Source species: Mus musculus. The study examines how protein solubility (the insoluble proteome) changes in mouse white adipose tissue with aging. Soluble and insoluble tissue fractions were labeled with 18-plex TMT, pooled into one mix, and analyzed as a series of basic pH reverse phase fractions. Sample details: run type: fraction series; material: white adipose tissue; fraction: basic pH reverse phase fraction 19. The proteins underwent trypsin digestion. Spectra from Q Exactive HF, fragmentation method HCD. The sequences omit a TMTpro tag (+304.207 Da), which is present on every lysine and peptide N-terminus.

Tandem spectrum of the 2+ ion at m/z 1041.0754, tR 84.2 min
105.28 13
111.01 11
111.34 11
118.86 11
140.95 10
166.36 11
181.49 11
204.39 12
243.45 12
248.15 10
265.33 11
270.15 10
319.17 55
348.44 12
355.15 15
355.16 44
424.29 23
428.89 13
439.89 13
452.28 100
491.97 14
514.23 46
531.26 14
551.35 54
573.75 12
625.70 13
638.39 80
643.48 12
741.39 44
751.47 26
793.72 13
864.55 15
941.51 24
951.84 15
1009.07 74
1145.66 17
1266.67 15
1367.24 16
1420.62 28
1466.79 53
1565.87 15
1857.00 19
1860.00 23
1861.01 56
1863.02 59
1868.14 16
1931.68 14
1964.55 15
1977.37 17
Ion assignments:
ion	m/z
y3	319.17
y5	531.26
y7	741.39
y9	941.51
b1	452.28
b2	551.35
b3	638.39
b4	751.47
b5	864.55
y5-NH3	514.23
y12-CH4SO	1266.67
y14-CH4SO	1466.79
y15-CH4SO	1565.87
a1	424.29
parent-CH4SO^2	1009.07
Best hit: FVSILM[+15.9949]ESIPLPDRGS
P(correct): 99%
Calculated mass: 2080.1199 Da
Mass error: +7.8 ppm
Share of listed intensity explained: 52%
Bonds covered: 9 of 15
Protein's organism: Mus musculus